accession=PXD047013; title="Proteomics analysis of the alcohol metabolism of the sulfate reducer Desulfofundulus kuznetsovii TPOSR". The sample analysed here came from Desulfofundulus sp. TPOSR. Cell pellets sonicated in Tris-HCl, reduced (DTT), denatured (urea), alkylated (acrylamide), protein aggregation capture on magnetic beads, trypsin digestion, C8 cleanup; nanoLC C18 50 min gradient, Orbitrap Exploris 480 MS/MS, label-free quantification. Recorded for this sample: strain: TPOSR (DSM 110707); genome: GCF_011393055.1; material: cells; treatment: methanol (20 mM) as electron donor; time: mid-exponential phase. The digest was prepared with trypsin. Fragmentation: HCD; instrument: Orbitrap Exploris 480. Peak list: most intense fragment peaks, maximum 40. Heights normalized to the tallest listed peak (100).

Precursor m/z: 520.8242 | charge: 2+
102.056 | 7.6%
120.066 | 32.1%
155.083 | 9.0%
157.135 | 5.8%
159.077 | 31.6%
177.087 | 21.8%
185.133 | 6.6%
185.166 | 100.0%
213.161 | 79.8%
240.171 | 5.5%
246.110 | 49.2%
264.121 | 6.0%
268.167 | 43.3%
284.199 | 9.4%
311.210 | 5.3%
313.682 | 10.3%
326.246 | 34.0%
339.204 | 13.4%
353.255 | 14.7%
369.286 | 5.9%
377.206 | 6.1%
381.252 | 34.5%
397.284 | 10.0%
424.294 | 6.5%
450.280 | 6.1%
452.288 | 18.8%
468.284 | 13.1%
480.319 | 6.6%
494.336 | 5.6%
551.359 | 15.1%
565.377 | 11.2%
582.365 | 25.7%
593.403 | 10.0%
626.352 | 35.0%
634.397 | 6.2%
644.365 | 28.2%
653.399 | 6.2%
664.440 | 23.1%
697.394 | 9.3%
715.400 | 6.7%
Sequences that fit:
1. LVIAPGLLSGT (prob. 0.99)
Theoretical neutral mass: 1039.6277 Da
Error: +5.9 ppm
Matched intensity: 81%
Bond coverage: 9 of 10
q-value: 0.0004
Observed mass: 1039.634 Da
Cleavage: one end was not made by the enzyme
Order not shown by the fragments: L1-V2
Explained peaks:
y1 120.066
y2 177.087
y3 264.121
y4 377.206
y7 644.365
y8 715.400
b2 213.161
b3 326.246
b4 397.284
b5 494.336
b6 551.359
b7 664.440
y1-H2O 102.056
y2-H2O 159.077
y3-H2O 246.110
y7-H2O 626.352
y8-H2O 697.394
a2 185.166
a4 369.286
internal-PG 155.083
internal-PGL 268.167
internal-VIA 284.199
internal-IAPG 339.204
internal-VIAP 381.252
internal-PGLLS 468.284